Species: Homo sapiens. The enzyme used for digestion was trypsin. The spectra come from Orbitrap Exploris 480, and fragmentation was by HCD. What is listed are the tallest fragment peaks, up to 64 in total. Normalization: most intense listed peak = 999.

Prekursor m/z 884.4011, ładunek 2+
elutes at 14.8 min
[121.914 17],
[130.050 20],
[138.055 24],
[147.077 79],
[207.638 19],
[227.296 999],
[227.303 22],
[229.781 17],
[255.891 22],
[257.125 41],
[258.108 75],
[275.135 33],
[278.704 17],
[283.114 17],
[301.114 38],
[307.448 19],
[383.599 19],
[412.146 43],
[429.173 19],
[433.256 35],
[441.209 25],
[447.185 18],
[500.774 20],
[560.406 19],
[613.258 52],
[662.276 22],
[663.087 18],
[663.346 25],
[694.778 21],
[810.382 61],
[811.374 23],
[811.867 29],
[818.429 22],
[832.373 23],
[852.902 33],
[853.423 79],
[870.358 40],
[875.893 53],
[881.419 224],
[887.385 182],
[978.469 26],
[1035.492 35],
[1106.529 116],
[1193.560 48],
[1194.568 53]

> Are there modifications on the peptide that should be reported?
Yes (oxidation on M6).

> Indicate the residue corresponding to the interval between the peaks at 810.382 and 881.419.
The interval measures 71.037 and matches alanine (A), residue mass 71.037.

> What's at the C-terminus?
Glutamine (Q).

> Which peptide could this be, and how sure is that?
IYRTEM[Oxidation]APGASQGDQQ
Probability correct: 0.99

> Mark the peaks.
y1-NH3 at 130.050; y1 at 147.077; y2-H2O at 257.125; y2-NH3 at 258.108; y2 at 275.135; int QGD at 301.114; y4-H2O at 429.173; b3 at 433.256; int PGASQ at 441.209; y4 at 447.185; y6 at 662.276; b5 at 663.346; b6 at 810.382; b15 2+ at 811.374; a7 at 853.423; y9-NH3 at 870.358; precursor-NH3 2+ at 875.893; b7 at 881.419; y9 at 887.385; b8 at 978.469; b9 at 1035.492; b10 at 1106.529; b11 at 1193.560; b11 13C at 1194.568